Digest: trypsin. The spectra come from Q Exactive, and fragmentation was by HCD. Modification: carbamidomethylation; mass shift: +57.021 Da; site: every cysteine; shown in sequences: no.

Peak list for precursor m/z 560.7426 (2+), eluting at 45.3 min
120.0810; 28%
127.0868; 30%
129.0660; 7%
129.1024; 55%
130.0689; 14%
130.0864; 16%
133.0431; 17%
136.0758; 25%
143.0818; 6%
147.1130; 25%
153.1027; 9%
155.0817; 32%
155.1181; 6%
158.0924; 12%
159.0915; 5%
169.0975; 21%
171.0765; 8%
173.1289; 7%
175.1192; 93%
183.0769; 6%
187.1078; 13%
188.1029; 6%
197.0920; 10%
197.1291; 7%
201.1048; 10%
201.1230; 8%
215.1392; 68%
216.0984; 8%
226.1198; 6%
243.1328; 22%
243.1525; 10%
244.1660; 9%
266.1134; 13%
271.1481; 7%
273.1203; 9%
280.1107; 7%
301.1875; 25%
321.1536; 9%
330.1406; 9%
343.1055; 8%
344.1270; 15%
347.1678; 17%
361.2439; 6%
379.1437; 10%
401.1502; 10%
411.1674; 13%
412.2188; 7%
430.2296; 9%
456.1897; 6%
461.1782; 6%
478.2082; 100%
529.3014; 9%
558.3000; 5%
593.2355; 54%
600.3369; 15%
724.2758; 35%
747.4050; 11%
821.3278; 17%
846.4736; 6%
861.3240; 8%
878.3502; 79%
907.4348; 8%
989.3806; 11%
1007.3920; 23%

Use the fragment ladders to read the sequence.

Taking the precursor at m/z 560.7426 with its charge of 2+, we get a neutral mass of 1119.471 Da.

y fragments, read from the C-terminus, starting with one water and one proton (19.018):
y1 175.1192: +156.1014 = R
y3 347.1678: +172.0486 = possibly D + G (order not shown)
y4 478.2082: +131.0404 = M
y5 593.2355: +115.0273 = D
y6 724.2758: +131.0403 = M
y7 821.3278: +97.0520 = P
y8 878.3502: +57.0224 = G
y9 1007.3920: +129.0418 = E
How far from the last y ion to MH+? 113.09 = L/I

So far the sequence reads LEGPMDM[172.0486 Da]R, with masses in place of the unread parts. Each L may be isoleucine.

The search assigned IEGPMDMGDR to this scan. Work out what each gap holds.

Gap 172.0486 -> GD (172.048)
Peptide mass: 1119.469 Da (calculated).

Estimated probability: 99%
Assignments:
127.0868  internal GP-CO
155.0817  internal GP
158.0924  y1-NH3+
175.1192  y1+
215.1392  a2+
243.1328  b2+
273.1203  y2-NH3+
330.1406  y3-NH3+
344.1270  internal PMD
347.1678  y3+
401.1502  internal GPMD
411.1674  y7++
461.1782  y4-NH3+
478.2082  y4+
593.2355  y5+
724.2758  y6+
821.3278  y7+
861.3240  y8-NH3+
878.3502  y8+
989.3806  y9-H2O+
1007.3920  y9+